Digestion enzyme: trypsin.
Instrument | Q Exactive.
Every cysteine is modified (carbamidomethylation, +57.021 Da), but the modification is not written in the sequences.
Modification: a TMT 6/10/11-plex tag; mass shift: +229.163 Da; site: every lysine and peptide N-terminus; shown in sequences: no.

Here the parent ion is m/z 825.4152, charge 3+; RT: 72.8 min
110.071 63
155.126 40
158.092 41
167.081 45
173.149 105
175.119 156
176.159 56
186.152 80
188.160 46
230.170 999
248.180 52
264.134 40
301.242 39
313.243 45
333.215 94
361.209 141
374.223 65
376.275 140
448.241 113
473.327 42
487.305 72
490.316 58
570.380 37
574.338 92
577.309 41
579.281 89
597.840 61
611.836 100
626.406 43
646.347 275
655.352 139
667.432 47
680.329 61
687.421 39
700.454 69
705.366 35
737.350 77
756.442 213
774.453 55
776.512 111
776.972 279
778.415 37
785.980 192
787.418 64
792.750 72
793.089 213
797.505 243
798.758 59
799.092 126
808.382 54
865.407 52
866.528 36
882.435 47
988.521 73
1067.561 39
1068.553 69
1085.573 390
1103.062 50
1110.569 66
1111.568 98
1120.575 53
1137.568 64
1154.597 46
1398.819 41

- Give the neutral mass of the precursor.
  2473.224 Da = 3 × (m/z − 1.00728).

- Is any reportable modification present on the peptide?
  Yes. To be listed: phosphorylation on S9.

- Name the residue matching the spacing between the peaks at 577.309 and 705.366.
  That is a gap of 128.057, so it matches glutamine (Q) (residue mass 128.059).

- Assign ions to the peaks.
  175.12 [y_1 +R] | 577.31 [y_5] | 705.37 [y_6 +Q] | 988.52 [y_9 +PSV] | 1085.57 [y_10 +P] | 361.21 [b_1 +M] | 448.24 [b_2 +S] | 579.28 [b_3 +M] | 680.33 [b_4 +T] | 737.35 [b_5 +G] | 808.38 [b_6 +A] | 865.41 [b_7 +G] | 611.84 [b_8++ +K] | 158.09 [y_1-NH3] | 1067.56 [y_10-H2O] | 1068.55 [y_10-NH3] | 1154.60 [y_11-H3PO4] | 646.35 [b_9-H3PO4++] | 333.22 [a_1] | 792.75 [prec-H3PO4+++] | 230.17 [cleaved tag]

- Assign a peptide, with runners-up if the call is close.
  MSMTGAGKS(ph)PPSVQSLAMR, secure, 99%

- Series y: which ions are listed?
  y1, y5, y6, y9 and y10.

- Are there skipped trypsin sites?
  Yes: after K8 (1 in all).